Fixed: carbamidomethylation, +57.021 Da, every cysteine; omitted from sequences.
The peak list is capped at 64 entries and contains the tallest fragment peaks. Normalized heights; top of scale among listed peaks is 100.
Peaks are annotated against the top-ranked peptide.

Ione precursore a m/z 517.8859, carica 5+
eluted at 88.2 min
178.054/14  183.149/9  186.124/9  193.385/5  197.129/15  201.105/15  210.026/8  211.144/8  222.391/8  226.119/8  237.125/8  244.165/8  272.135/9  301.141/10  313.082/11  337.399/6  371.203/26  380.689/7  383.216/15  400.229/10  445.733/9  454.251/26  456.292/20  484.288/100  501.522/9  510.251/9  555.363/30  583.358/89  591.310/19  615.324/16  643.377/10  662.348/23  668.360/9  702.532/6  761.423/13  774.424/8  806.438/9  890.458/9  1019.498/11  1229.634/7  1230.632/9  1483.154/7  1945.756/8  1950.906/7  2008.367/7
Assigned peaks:
* 484.29 = b4
* 583.36 = b5
* 555.36 = a5
* 454.25 = y4
* 371.20 = b3
* 662.35 = y6
* 456.29 = a4
* 591.31 = y5
* 615.32 = y11 2+
* 383.22 = y3
* 197.13 = VP internal
* 761.42 = y7
* 1019.50 = y9
* 183.15 = PL-CO internal
* 890.46 = y8
* 668.36 = y18 3+
* 1230.63 = y11 M+1
* 272.14 = b2
* 445.73 = y8 2+
* 510.25 = y9 2+
* 211.14 = PL internal
* 1229.63 = y11
Candidate: DRVIVPVANKTYPLEEVAHAHAR
Estimated confidence: 0.99
Next best: none
Molecular formula: C115H185N35O33 | Precursor mass error: +2.2 ppm | Backbone bonds with an ion: 12 of 22 | Source protein: Enoyl reductase (ER) domain-containing protein (LtaPh_2912000, A0A640KKY4) | Residues: 297-319 | Species: Leishmania tarentolae | Measured neutral mass: 2584.393 Da | Residues the ladder does not order: D1-R2, P6-Y12, P13-L14, H21-R23

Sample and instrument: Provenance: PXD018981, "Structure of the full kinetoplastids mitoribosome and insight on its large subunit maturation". The study's record names Leishmania tarentolae and Trypanosoma cruzi cruzi. The enzyme used for digestion was trypsin. Setup: Q Exactive, HCD.